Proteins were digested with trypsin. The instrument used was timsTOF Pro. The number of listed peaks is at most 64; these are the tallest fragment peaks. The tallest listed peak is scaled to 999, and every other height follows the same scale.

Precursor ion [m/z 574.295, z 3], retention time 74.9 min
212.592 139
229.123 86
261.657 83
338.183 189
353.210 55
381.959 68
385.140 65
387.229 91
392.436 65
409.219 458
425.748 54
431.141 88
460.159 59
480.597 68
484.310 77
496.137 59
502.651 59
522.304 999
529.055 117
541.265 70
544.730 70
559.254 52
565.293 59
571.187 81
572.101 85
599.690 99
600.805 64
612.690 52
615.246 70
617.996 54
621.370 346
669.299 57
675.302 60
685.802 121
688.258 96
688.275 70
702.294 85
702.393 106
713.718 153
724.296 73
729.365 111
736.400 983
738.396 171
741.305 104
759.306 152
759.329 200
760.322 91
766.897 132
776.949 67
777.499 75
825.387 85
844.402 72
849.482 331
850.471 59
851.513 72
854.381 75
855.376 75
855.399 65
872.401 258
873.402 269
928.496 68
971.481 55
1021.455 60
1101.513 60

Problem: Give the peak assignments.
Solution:
261.657 → y4²⁺
338.183 → y2
409.219 → y3
431.141 → internal-DEDA
522.304 → y4
621.370 → y5
688.275 → b7
736.400 → y6
741.305 → b8-H2O
759.306 → b8
844.402 → a9
849.482 → y7
854.381 → b9-H2O
872.401 → b9
873.402 → b9 13C

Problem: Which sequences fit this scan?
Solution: GLGTDEDAIIN[Deamidated]VLAYR
How sure: confident
Other possibilities: none found